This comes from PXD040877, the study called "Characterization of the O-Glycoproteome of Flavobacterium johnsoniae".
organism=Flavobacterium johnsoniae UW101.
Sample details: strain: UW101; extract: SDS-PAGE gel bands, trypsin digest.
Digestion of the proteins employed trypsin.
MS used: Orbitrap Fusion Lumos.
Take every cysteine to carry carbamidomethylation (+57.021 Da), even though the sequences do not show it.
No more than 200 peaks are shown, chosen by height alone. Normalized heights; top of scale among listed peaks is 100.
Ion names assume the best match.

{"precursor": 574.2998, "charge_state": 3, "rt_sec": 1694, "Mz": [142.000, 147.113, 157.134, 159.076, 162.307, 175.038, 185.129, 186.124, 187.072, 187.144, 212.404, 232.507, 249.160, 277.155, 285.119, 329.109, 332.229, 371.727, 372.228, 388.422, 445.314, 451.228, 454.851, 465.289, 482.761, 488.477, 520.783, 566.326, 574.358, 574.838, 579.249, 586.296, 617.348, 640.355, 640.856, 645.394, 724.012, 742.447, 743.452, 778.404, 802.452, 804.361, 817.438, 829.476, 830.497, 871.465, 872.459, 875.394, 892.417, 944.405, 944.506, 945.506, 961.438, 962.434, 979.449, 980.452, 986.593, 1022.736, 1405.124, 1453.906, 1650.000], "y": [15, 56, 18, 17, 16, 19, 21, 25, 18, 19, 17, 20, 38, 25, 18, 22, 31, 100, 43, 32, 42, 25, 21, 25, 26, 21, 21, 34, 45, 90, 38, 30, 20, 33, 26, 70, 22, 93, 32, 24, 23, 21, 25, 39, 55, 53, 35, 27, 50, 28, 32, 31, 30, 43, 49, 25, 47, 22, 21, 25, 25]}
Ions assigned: 147.113: y1, 332.229: y3, 445.314: y4, 645.394: y6, 742.447: y7, 371.727: y7++, 829.476: y8, 944.506: y9, 640.355: y12++, 329.109: b3, 579.249: b5, 892.417: b8, 979.449: b9, 875.394: b8-NH3, 961.438: b9-H2O, 186.124: GK internal, 451.228: HVVD internal, 372.228: y7++ isotope, 640.856: y12++ isotope, 743.452: y7 isotope, 945.506: y9 isotope, 980.452: b9 isotope
Putative peptide: [+42.0106]-DNGIHVVDSPAEIGKK
P(correct): 85%
Not ruled out: none found
Molecular formula: C74H121N21O26 | Matched intensity: 46% | Backbone bonds with an ion: 10 of 15 | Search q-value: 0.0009 | Taxon: Flavobacterium johnsoniae | Stretches of unproven order: D1-G3, A11-E12, G14-K15